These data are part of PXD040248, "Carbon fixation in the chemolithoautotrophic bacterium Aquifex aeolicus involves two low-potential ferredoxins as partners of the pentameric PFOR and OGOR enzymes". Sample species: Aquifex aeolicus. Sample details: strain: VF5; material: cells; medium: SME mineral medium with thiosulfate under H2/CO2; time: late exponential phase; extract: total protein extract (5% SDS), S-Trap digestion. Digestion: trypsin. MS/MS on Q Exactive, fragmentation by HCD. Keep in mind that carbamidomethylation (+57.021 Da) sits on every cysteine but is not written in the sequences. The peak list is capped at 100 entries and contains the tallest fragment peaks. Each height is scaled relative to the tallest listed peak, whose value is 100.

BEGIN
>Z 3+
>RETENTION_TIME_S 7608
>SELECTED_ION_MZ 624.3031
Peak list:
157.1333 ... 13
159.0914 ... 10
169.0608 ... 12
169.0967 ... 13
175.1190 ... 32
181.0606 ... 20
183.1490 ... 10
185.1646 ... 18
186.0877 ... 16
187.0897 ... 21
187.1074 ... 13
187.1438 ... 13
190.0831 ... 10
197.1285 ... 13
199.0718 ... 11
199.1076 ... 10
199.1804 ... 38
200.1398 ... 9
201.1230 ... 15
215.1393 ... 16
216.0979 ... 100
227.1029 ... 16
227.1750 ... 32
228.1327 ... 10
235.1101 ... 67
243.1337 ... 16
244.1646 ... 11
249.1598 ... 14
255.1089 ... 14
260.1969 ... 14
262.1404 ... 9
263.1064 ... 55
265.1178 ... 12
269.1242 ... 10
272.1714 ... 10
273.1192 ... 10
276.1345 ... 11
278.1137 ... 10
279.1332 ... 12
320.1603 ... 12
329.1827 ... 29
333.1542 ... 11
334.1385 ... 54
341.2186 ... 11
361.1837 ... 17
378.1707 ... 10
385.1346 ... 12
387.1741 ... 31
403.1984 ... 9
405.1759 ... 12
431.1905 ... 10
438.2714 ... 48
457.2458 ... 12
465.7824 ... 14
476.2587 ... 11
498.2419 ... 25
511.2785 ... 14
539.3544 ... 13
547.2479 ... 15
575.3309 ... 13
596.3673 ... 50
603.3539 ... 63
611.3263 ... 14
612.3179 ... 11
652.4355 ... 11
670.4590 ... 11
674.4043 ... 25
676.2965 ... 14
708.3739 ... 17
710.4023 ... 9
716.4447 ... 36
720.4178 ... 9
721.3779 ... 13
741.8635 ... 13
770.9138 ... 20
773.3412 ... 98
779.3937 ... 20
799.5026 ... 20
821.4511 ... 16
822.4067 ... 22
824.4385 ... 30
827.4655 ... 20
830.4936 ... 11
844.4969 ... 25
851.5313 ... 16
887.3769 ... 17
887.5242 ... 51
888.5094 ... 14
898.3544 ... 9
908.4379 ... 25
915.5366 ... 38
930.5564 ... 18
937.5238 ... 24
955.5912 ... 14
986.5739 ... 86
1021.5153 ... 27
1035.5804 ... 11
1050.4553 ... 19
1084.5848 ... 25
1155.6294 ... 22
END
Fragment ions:
m/z 175.1190: y1
m/z 547.2479: y4
m/z 676.2965: y5
m/z 773.3412: y6
m/z 387.1741: y6++
m/z 887.3769: y7
m/z 1050.4553: y8
m/z 276.1345: b2
m/z 333.1542: b3
m/z 708.3739: b6
m/z 821.4511: b7
m/z 265.1178: y4-H2O++
m/z 378.1707: y6-H2O++
Proposed peptide: FQGVYILYNPEENER, 90%
PTMs: none | Monoisotopic mass: 1869.8897 Da | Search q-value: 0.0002 | Organism: Aquifex aeolicus | Measured neutral mass: 1869.887 Da
Likely interfering peptide: DFAAQLPM[Oxidation]VLK [z=2] - y2 260.1969, b3 334.1385, b4 405.1759, y5 603.3539, y7 844.4969, y8 915.5366, y9 986.5739